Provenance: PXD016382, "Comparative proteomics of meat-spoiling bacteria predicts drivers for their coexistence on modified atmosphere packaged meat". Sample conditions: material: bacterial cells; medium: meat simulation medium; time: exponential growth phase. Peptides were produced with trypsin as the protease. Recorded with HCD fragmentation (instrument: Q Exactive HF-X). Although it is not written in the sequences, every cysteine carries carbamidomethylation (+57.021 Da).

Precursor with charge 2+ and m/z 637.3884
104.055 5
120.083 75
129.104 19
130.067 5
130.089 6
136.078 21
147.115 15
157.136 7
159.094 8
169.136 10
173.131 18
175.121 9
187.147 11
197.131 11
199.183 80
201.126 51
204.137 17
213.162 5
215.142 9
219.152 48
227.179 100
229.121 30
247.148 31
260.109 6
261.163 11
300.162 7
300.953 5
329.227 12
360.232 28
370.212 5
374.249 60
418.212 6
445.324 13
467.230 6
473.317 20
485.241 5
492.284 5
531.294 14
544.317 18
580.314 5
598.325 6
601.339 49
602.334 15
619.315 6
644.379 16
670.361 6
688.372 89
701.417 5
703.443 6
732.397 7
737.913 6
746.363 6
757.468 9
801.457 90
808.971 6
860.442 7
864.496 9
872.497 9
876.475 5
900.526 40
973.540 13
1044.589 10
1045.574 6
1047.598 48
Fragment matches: 120.083: imm F, 129.104: y1-H2O, 130.089: y1-NH3, 147.115: y1, 173.131: int(LS-CO), 199.183: a2, 201.126: int(LS), 204.137: y2, 213.162: int(VL), 219.152: int(FV-CO), 227.179: b2, 247.148: int(FV), 261.163: int(LF), 360.232: y4, 374.249: b3, 445.324: a4, 473.317: b4, 544.317: y6, 601.339: y7, 670.361: y8-H2O, 688.372: y8, 801.457: y9, 900.526: y10, 1047.598: y11
Best candidate: LLFVLSGPSGVGK (prob. 99%)
Modified residues: none; Theoretical neutral mass: 1272.7442 Da; Bond coverage: 9 of 12; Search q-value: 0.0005; From protein: Guanylate kinase (gmk, A0A1D2LYA5); Organism: Brochothrix thermosphacta; Neutral mass: 1272.762 Da; Specificity: one end was not made by the enzyme; Order not shown by the fragments: P8-S9, G10-V11